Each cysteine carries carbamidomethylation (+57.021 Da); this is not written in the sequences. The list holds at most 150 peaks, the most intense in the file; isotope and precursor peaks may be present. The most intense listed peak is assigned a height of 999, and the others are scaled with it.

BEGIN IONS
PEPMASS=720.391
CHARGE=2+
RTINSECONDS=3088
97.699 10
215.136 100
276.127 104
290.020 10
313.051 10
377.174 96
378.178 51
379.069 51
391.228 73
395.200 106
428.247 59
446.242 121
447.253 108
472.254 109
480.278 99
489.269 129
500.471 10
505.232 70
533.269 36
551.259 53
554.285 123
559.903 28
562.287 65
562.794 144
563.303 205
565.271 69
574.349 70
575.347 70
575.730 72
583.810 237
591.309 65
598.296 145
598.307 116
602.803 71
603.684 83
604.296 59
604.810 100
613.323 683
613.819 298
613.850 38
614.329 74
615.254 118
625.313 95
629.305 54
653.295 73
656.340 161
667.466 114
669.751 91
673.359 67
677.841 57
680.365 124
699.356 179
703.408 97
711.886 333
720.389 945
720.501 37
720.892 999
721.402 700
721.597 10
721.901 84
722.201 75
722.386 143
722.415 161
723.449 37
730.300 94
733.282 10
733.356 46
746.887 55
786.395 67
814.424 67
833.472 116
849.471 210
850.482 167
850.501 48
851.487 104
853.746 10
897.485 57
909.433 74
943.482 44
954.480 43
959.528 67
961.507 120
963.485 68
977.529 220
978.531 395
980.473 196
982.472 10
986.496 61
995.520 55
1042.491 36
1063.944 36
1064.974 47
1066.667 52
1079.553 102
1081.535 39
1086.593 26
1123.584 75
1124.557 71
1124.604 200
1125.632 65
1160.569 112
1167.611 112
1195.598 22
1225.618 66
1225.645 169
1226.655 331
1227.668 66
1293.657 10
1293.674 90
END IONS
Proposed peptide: TITFQQFKEAVK
How sure: 0.99
Other candidates: none found
Modified residues: none
Theoretical neutral mass: 1438.7820 Da
Intensity explained: 43%
Bonds covered: 7 of 11
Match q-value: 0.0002
Residues whose order the peaks leave open: T1-I2, Q6-F7, K8-E9, A10-V11
Peaks accounted for: {"574.35": "y5", "849.47": "y7", "977.53": "y8", "489.27": "y8²⁺", "1124.60": "y9", "562.79": "y9²⁺", "1225.65": "y10", "613.32": "y10²⁺", "215.14": "b2", "591.31": "b5", "562.29": "b9²⁺", "1293.67": "b11", "428.25": "y4-H2O", "703.41": "y6-H2O", "959.53": "y8-H2O", "554.29": "y9-NH3²⁺", "604.81": "y10-NH3²⁺", "711.89": "precursor-NH3²⁺", "720.39": "precursor²⁺", "505.23": "int(TFQQ)", "533.27": "int(QFKE)", "551.26": "int(FQQF)", "613.82": "y10²⁺ iso1", "720.89": "precursor²⁺ iso1", "850.48": "y7 iso1", "851.49": "y7 iso2"}

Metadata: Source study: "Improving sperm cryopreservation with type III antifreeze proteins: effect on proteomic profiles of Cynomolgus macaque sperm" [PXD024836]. Sample details: organism: Macaca fascicularis; material: sperm. Protein cleavage by trypsin. Instrument: timsTOF Pro.